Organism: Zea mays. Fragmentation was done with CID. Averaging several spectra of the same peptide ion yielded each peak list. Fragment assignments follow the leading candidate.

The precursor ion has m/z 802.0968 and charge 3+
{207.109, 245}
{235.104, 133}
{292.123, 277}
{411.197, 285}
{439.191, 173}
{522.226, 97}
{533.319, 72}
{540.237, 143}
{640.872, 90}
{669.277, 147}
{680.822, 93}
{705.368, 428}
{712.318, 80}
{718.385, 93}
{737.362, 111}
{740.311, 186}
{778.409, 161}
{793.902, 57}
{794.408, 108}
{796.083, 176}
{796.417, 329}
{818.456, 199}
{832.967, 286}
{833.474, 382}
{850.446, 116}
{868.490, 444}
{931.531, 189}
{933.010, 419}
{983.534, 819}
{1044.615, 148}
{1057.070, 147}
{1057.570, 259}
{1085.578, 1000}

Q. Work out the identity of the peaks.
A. 1085.578 y21++; 983.534 y19++; 868.490 y17++; 705.368 y7; 933.010 y18++; 833.474 y16++ isotope; 796.417 parent-NH3+++; 832.967 y16++; 411.197 a4; 292.123 b3; 1057.570 y20++ isotope; 207.109 a2; 818.456 y8; 931.531 y9; 740.311 b7; 796.083 parent-H2O+++; 439.191 b4; 778.409 y22+++; 1044.615 y10; 1057.070 y20++; 669.277 b6; 540.237 b5; 235.104 b2; 850.446 b16++; 737.362 b14++; 794.408 b15++ isotope; 522.226 b5-H2O; 680.822 b13++; 640.872 y12++; 712.318 a7; 533.319 y5; 793.902 b15++

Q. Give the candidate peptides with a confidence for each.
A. AYGFTEAGDLVHVLLLGDVSSLK
Chance of being right: 0.99